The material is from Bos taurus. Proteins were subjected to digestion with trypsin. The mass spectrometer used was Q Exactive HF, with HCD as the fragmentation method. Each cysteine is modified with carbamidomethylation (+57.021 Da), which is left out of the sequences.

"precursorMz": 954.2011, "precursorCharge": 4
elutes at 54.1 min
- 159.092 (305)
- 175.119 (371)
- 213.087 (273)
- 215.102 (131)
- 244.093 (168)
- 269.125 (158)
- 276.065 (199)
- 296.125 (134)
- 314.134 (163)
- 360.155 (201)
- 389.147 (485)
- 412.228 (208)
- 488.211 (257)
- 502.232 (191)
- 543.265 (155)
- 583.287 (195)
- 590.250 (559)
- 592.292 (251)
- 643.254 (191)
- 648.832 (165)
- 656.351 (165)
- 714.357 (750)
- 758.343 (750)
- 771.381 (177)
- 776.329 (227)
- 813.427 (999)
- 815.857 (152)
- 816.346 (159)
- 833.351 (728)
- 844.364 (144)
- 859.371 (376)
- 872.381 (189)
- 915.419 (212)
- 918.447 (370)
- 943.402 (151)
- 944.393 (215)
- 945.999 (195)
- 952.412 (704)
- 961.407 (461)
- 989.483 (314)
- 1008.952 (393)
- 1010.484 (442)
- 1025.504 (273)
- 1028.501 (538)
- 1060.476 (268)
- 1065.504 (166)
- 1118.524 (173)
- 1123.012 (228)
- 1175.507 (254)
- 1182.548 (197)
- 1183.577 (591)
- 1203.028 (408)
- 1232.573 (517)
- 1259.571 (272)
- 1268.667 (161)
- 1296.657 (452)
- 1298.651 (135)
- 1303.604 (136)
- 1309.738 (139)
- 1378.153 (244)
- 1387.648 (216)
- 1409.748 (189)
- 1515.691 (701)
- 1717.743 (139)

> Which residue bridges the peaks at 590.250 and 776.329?
Taking the difference yields 186.079, in agreement with tryptophan (W), residue mass 186.079.

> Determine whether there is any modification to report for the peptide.
The answer is no.

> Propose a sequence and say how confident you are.
IMRPTDVPDTGLLCDLLWSDPDKDVQGWGENDR (prob. 99%)

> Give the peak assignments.
159.092 is imm(W) | 175.119 is y1 | 213.087 is int PD | 215.102 is int DV | 244.093 is int EN | 276.065 is int CD | 296.125 is int PTD-H2O | 314.134 is int PTD | 389.147 is int LCD | 502.232 is int LLCD | 583.287 is b11-H2O(2+) | 590.250 is y5 | 592.292 is b11(2+) | 648.832 is b12(2+) | 714.357 is b6 | 758.343 is y13(2+) | 776.329 is y6 | 813.427 is b7 | 815.857 is y14(2+) | 833.351 is y7 | 859.371 is y15(2+) | 943.402 is y8-H2O | 944.393 is y8-NH3 | 952.412 is y16(2+) | 961.407 is y8 | 1008.952 is y17(2+) | 1025.504 is b9 | 1060.476 is y9 | 1065.504 is y18(2+) | 1123.012 is y19(2+) | 1175.507 is y10 | 1183.577 is b11 | 1203.028 is y20(2+) | 1259.571 is y21(2+) | 1268.667 is a12 | 1296.657 is b12 | 1303.604 is y11 | 1409.748 is b13 | 1515.691 is y13 | 1717.743 is y15

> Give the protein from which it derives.
Serine/threonine-protein phosphatase PP1-beta catalytic subunit (PPP1CB, Q3SWW9), residues 188 to 220.

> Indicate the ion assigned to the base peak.
Identity of m/z 813.427: b7 - the first 7 residues (IMRPTDV), charge 1+.

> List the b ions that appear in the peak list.
b6, b7, b9, b11, b12 and b13.

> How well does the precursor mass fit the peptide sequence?
The calculated m/z is 954.2016, so the error is -0.6 ppm.